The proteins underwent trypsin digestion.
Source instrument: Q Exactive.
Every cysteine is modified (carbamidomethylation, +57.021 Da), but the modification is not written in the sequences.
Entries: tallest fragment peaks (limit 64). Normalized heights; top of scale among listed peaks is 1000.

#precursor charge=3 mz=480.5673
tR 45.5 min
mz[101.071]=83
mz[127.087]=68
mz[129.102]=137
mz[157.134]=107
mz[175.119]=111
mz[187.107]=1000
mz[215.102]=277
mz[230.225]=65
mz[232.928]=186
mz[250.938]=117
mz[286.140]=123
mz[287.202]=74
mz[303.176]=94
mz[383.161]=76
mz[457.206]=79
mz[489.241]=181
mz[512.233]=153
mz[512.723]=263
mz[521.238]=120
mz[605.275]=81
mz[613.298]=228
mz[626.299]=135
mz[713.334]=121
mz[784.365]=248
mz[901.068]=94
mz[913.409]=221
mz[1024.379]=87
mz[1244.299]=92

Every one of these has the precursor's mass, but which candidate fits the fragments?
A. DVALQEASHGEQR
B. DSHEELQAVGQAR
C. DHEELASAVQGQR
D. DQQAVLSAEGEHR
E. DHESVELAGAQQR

Answer A: DVALQEASHGEQR. Ion matches (b and y): 12 for A, 1 for B, 2 for C, 1 for D and 2 for E.

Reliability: 0.99
Assignments: 101.071 -> immonium Q, 175.119 -> y1, 187.107 -> a2, 215.102 -> b2, 286.140 -> b3, 303.176 -> y2, 457.206 -> y8++, 489.241 -> y4, 512.233 -> y9-H2O++, 512.723 -> y9-NH3++, 521.238 -> y9++, 613.298 -> y11++, 626.299 -> y5, 713.334 -> y6, 784.365 -> y7, 913.409 -> y8